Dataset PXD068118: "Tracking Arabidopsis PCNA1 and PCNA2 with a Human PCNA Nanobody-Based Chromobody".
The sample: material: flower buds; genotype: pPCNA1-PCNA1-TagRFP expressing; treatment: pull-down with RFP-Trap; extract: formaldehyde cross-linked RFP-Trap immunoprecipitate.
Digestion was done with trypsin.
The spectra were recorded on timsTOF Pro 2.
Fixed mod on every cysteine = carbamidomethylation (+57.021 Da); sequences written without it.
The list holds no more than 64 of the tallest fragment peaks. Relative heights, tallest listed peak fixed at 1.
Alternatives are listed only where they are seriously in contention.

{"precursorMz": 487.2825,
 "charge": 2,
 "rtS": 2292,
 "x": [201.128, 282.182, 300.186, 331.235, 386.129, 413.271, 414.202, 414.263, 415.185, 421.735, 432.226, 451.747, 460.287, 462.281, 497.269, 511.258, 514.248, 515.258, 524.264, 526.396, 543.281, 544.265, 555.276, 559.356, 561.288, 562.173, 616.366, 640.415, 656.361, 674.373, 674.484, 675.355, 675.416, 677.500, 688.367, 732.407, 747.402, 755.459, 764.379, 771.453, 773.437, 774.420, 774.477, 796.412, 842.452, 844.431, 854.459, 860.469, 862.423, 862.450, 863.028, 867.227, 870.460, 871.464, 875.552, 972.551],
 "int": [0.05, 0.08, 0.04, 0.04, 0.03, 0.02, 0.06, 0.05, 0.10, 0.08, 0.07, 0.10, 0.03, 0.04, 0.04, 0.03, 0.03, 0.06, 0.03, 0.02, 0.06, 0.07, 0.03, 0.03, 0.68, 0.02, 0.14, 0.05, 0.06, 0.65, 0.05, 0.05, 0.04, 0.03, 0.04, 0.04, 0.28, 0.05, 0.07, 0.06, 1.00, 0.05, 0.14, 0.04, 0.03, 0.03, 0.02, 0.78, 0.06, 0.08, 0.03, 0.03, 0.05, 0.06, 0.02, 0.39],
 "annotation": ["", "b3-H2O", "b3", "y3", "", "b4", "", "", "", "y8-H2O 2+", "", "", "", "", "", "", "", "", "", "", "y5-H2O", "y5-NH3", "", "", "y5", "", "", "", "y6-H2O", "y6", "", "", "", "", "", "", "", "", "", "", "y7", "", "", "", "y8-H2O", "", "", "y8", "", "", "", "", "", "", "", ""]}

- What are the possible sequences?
  ISVLN[Deamidated]DALK (prob. 95%)

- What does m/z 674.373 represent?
  The peak at m/z 674.373 is assigned to y6, which represents the last 6 residues (LNDALK), charge 1+.

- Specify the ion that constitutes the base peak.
  The peak at m/z 773.437 comes from y7, that is, the last 7 residues (VLNDALK), charge 1+.